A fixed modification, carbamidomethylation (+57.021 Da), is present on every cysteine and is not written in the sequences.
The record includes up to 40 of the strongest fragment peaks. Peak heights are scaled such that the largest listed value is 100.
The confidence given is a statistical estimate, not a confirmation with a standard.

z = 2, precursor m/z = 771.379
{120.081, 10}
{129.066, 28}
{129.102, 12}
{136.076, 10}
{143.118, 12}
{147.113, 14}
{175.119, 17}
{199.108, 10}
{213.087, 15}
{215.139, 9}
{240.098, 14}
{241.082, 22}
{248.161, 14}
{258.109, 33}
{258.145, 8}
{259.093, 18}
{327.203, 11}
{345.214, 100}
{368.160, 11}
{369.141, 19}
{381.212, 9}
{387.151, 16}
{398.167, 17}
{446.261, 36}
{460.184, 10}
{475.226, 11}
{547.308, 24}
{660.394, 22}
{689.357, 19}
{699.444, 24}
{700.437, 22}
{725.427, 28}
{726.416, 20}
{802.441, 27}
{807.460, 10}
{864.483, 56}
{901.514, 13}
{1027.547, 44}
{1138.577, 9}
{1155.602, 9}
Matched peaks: 345.21: y3 | 864.48: y8 | 1027.55: y9 | 446.26: y4 | 258.11: b3 | 129.07: b2 | 547.31: y5 | 660.39: y6 | 241.08: internal EE-H2O | 369.14: b4-H2O | 259.09: internal EE | 387.15: b4 | 248.16: y2 | 147.11: y1 | 240.10: b3-H2O | 129.10: y1-H2O | 327.20: y3-H2O | 368.16: internal YGF | 807.46: y7 | 136.08: immonium Y | 199.11: internal TP | 120.08: immonium F | 1138.58: y10-NH3 | 215.14: internal LT | 1155.60: y10
Candidate peptides:
1. GAEEQYGFLTTPTK (confidence 99%)
Bond coverage: 12 of 13; Protein match: Microtubule-associated protein 1B (MAP1B, P46821); Organism: Homo sapiens; Observed mass: 1540.743 Da

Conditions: Sample species: Homo sapiens. Experimental condition: clinical group: histologically normal; time: fetal; material: brain; extract: basic reversed-phase peptide fractionation; method: basic reversed-phase fractionation, LTQ Orbitrap Elite; fraction: 03. The data were collected using HCD fragmentation.